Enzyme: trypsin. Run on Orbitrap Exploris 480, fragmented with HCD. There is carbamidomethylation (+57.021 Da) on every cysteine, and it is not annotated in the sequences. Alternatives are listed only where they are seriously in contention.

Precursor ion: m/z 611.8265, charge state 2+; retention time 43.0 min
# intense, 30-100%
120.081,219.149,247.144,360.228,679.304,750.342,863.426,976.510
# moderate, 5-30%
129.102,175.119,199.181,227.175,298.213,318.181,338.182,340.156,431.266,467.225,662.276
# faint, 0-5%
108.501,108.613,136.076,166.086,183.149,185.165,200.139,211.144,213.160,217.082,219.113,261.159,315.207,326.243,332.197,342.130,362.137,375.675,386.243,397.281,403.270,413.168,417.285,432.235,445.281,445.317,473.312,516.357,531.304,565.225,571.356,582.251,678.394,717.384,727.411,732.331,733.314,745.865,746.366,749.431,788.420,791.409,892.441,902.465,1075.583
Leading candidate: FVLIAPDEYR
Estimated probability: 99%
Calculated mass: 1221.6394 Da
Error: -0.8 ppm
Backbone bonds with an ion: 9 of 9
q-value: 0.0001
From protein: Pyruvate dehydrogenase E1 component (aceE, A0AB37X8C8)
Labelled peaks:
y6	750.342
b2	247.144
a2	219.149
y8	976.510
y5	679.304
y7	863.426
imm. F	120.081
b3	360.228
internal LI-CO	199.181
y3	467.225
internal LI	227.175
y2	338.182
y5++	340.156
y1	175.119
y5-NH3	662.276
internal LIA	298.213
y6++	375.675
internal VL	213.160
a4	445.317
y4	582.251
y6-NH3	733.314
internal PDE	342.130
y9	1075.583
b4	473.312
internal VL-CO	185.165
internal VLI	326.243
y6-H2O	732.331
imm. Y	136.076
y4-NH3	565.225
internal VLIA	397.281
internal APDE	413.168